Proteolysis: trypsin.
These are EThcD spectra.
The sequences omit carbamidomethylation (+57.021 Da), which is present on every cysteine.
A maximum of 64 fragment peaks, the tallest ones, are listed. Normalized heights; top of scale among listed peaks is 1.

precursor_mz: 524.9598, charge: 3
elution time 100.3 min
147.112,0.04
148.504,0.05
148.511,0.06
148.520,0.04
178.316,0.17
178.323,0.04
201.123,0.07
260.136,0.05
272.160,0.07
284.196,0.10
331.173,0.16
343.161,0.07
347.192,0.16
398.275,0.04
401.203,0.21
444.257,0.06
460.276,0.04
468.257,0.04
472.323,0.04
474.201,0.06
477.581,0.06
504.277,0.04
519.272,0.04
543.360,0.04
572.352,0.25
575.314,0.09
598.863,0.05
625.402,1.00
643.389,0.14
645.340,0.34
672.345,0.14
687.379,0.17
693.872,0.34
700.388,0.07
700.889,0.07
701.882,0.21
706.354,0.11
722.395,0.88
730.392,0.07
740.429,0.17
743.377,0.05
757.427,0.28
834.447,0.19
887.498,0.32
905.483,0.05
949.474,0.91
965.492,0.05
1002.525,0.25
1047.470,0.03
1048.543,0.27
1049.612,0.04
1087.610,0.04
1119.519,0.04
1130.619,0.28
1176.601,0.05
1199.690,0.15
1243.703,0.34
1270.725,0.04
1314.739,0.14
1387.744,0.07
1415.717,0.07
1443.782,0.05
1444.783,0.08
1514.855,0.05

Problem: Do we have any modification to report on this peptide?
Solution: No.

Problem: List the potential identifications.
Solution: LGLPQVDFDKLAEK
Match probability: 99%

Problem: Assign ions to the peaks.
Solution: y(1) 147.112 | z(2) 260.136 | b(3) 284.196 | z(3) 331.173 | int QVD 343.161 | y(3) 347.192 | c(4) 398.275 | z(4) 444.257 | y(4) 460.276 | y(12)+++ 468.257 | int FDKL 504.277 | z(5) 572.352 | c(6) 625.402 | y(11)++ 645.340 | z(6) 687.379 | z(12)++ 693.872 | y(12)++ 701.882 | c(13)++ 722.395 | y(13)++ 730.392 | c(7) 740.429 | z(7) 834.447 | c(8) 887.498 | z(8) 949.474 | y(8) 965.492 | c(9) 1002.525 | z(9) 1048.543 | c(10) 1130.619 | z(10) 1176.601 | c(11) 1243.703 | c(12) 1314.739 | z(12)+H 1387.744 | c(13) 1443.782 | c(13) M+1 1444.783